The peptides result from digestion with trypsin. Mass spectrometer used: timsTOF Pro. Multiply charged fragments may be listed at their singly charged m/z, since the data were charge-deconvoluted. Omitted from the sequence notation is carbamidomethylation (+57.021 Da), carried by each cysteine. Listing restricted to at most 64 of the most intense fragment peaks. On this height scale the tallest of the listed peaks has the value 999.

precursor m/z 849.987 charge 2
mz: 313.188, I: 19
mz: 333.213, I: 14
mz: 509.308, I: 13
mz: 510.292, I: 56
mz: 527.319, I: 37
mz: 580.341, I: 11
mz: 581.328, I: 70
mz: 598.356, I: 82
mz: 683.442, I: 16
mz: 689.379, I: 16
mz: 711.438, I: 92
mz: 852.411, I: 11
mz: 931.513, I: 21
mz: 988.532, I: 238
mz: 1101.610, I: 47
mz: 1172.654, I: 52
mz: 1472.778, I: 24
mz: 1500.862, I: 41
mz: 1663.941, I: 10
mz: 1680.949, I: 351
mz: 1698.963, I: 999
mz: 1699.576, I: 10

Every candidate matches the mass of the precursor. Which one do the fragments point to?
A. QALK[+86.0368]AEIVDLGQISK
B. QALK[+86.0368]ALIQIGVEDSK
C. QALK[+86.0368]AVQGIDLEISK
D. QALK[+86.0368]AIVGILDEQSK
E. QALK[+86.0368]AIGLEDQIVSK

Answer: E, QALK[+86.0368]AIGLEDQIVSK.

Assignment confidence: fairly confident, 90%
Labelled peaks:
313.188 → b3
333.213 → y3
509.308 → b4-H2O
510.292 → b4-NH3
527.319 → b4
580.341 → b5-H2O
581.328 → b5-NH3
598.356 → b5
683.442 → a6
689.379 → y6
711.438 → b6
931.513 → y8
988.532 → y9
1101.610 → y10
1172.654 → y11
1698.963 → precursor